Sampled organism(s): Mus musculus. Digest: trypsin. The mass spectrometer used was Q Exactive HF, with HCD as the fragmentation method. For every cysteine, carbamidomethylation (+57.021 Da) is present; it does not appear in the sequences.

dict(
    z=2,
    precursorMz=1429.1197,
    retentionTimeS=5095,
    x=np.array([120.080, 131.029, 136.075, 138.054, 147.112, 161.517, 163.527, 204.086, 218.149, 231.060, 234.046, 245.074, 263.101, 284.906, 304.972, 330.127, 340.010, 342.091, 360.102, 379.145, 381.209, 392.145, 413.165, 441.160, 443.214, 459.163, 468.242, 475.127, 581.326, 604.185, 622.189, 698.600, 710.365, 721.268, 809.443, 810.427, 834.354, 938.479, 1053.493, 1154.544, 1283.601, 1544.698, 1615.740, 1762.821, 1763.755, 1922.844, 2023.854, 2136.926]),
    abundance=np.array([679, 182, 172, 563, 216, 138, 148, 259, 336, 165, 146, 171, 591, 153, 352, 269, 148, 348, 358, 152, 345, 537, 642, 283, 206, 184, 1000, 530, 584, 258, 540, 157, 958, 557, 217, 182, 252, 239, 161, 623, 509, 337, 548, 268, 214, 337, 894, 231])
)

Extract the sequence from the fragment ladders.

The precursor at m/z 1429.1197 with charge 2+ has a neutral mass of 2856.225 Da.

Here is the y series, read from the C-terminus and starting from water plus a proton (19.018):
y1 147.112: +128.094 = K
y2 218.149: +71.037 = A
y3 381.209: +163.060 = Y
y4 468.242: +87.033 = S
y5 581.326: +113.084 = L/I
y6 710.365: +129.039 = E
y7 809.443: +99.078 = V
y8 938.479: +129.036 = E
y9 1053.493: +115.014 = D
y10 1154.544: +101.051 = T
y11 1283.601: +129.057 = E
y13 1544.698: +261.097 = a gap that may be C(+57.02) + T, or F + N, or M(+15.99) + N (this step gives no order)
y14 1615.740: +71.042 = A
y15 1762.821: +147.081 = F
y16 1922.844: +160.023 = C(+57.02)
Last y ion to whole peptide (MH+): 934.39 = residues not identified by this step

b series (read from the N-terminus; start 1.007, a proton):
b2 263.101: +262.094 = a gap that may be D + F, or M + M (this step gives no order)
b3 392.145: +129.044 = E
b5 622.189: +230.044 = tentatively D + D
b6 721.268: +99.079 = V
b7 834.354: +113.086 = L/I

From b 834.354, y 1922.844 and the neutral mass: 101.04 = T

Reading, N- to C-terminus: <262.094>E<230.044>VLTCFA<261.097>ETDEVELSYAK (unresolved stretches are given as masses). L is written for L/I.

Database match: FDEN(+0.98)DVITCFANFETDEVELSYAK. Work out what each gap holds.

FD weighs 262.095, for the gap of 262.094.
N(+0.98)D weighs 230.054, for the gap of 230.044.
NF weighs 261.111, for the gap of 261.097.
Total: 2856.232 Da calculated, 2856.225 Da from the precursor.

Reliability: 98%
Interpreted peaks:
ion	m/z
F immonium	120.08
Y immonium	136.08
y1	147.11
y2	218.15
int N(+0.98)D	231.06
int DE	245.07
b2	263.10
int N(+0.98)DV	330.13
int DEN(+0.98)-H2O	342.09
int DEN(+0.98)	360.10
y3	381.21
b3	392.15
int N(+0.98)DVI	443.21
y4	468.24
int DEN(+0.98)D	475.13
y5	581.33
b5-H2O	604.19
b5	622.19
y6	710.37
b6	721.27
y7	809.44
b7	834.35
y8	938.48
y9	1053.49
y10	1154.54
y11	1283.60
y13	1544.70
y14	1615.74
y15	1762.82
y16	1922.84